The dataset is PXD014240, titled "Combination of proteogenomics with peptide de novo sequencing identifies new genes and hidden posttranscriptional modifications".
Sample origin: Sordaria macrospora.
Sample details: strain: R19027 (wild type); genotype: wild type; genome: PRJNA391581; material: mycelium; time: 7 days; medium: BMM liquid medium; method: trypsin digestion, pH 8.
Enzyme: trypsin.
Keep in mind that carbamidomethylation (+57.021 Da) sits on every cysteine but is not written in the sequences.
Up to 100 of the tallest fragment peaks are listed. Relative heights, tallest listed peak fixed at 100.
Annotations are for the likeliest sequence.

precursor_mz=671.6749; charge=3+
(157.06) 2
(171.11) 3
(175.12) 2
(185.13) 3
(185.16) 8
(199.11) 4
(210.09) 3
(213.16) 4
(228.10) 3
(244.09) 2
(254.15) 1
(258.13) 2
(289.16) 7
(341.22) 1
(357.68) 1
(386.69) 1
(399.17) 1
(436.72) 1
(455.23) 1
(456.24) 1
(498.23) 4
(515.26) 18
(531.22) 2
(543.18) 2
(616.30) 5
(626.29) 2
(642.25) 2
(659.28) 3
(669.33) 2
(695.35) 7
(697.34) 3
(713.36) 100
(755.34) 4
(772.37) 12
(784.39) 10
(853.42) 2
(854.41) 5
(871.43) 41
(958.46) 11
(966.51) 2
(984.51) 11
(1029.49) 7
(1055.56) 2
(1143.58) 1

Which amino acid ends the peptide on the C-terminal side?
Arginine, written R.

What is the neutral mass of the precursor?
In daltons, 2012.003, from (m/z − 1.00728) × 3.

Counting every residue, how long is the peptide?
Residues: 19.

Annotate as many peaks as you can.
175.12	y(1)
289.16	y(2)
515.26	y(4)
258.13	y(4)^2
616.30	y(5)
713.36	y(6)
784.39	y(7)
958.46	y(9)
1029.49	y(10)
213.16	b(2)
341.22	b(3)
456.24	b(4)
772.37	b(7)
871.43	b(8)
984.51	b(9)
1055.56	b(10)
498.23	y(4)-NH3
695.35	y(6)-H2O
697.34	b(6)-H2O
755.34	b(7)-NH3
853.42	b(8)-H2O
854.41	b(8)-NH3
966.51	b(9)-H2O
185.16	a(2)
171.11	int. PT-CO
185.13	int. LA
199.11	int. PT
244.09	int. QD

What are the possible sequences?
LVQDQMGVLASSAPTPENR
Conf.: 99%
Other contenders: none found

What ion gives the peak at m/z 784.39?
The ion observed at m/z 784.39 is y(7). It represents the last 7 residues (APTPENR), charge 1+.

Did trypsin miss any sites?
Count: 0.